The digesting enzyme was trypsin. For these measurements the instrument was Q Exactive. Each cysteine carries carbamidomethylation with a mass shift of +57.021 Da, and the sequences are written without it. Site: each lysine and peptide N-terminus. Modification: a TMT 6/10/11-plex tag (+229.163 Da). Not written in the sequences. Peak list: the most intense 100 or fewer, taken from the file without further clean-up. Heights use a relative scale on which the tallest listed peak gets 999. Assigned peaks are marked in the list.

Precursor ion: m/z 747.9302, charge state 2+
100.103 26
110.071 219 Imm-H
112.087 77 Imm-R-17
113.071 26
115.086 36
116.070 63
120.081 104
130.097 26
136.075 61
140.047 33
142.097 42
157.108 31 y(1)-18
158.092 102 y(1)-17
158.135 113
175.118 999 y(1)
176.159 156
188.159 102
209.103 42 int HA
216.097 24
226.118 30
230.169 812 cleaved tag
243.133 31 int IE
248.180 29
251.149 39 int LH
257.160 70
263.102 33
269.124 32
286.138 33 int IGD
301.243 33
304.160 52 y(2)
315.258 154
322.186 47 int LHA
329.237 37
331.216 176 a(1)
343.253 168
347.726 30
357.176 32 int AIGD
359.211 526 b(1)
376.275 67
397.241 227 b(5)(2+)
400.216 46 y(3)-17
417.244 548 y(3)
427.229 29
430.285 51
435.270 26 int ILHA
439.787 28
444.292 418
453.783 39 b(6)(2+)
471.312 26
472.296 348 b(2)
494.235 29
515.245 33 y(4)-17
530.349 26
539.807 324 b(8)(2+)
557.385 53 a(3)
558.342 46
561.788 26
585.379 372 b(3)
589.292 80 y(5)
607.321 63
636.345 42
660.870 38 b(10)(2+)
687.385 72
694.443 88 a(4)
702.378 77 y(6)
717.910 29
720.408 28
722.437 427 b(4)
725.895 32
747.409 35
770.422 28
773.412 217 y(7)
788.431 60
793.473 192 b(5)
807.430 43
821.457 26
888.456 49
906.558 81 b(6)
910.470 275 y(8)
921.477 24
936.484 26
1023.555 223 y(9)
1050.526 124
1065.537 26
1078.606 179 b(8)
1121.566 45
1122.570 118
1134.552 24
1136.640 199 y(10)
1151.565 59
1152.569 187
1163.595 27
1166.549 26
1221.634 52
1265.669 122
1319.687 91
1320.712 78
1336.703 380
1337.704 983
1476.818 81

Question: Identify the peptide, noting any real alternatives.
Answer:
1. EILHAIGDIER (0.99)

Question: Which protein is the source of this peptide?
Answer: Fibronectin type-III domain-containing protein (NEMVEDRAFT_v1g245242, A7SH50), residues 73 to 83.

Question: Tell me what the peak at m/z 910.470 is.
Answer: m/z 910.470 is assigned as y(8), that is, the last 8 residues (HAIGDIER), charge 1+.

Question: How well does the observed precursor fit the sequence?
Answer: The error is +3.6 ppm relative to the theoretical m/z of 747.9275.